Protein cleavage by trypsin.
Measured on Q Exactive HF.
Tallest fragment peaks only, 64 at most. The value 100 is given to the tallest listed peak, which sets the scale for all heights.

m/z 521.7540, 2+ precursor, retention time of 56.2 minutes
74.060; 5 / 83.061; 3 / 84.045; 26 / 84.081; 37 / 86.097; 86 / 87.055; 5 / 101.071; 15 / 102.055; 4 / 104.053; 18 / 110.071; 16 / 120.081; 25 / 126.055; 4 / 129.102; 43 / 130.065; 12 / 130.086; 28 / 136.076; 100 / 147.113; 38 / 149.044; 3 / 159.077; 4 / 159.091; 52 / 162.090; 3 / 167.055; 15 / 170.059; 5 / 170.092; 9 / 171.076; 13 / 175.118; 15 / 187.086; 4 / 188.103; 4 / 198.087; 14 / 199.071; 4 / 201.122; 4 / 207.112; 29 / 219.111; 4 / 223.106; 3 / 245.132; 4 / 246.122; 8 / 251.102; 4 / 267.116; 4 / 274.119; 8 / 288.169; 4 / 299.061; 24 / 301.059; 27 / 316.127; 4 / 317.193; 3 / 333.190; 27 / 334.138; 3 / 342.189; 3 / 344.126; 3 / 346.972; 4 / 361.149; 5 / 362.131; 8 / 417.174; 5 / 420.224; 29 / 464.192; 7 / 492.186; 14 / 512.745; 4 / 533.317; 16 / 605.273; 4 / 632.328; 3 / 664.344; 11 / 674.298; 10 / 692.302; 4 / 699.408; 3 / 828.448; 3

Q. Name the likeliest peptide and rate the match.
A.
* QSYMLSWK | secure, 99%

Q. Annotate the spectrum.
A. imm Y at 136.076 | imm L/I at 86.097 | imm W at 159.091 | y1-H2O at 129.102 | y1 at 147.113 | imm K-NH3 at 84.081 | y3 at 420.224 | y1-NH3 at 130.086 | y2 at 333.190 | imm Q-NH3 at 84.045 | imm M at 104.053 | y4 at 533.317 | a1 at 101.071 | b2-H2O at 198.087 | b4-H2O at 492.186 | y5 at 664.344 | internal SW-CO at 246.122 | internal SW at 274.119 | b3-NH3 at 362.131 | b3-H2O at 361.149 | a2 at 188.103 | internal ML at 245.132 | internal SY at 251.102 | b5-H2O at 605.273 | b2-NH3 at 199.071 | p-H2O^2+ at 512.745 | b6-H2O at 692.302 | internal LS at 201.122 | internal SY-CO at 223.106

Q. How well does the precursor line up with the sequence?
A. By calculation the m/z is 521.7550, which means an error of -1.8 ppm.

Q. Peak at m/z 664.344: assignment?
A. That's y5 at m/z 664.344, in other words the last 5 residues (MLSWK), charge 1+.

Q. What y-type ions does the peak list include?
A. y1, y2, y3, y4 and y5.

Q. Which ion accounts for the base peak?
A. Ion: imm Y. m/z: 136.076. Corresponds to the immonium ion of tyrosine.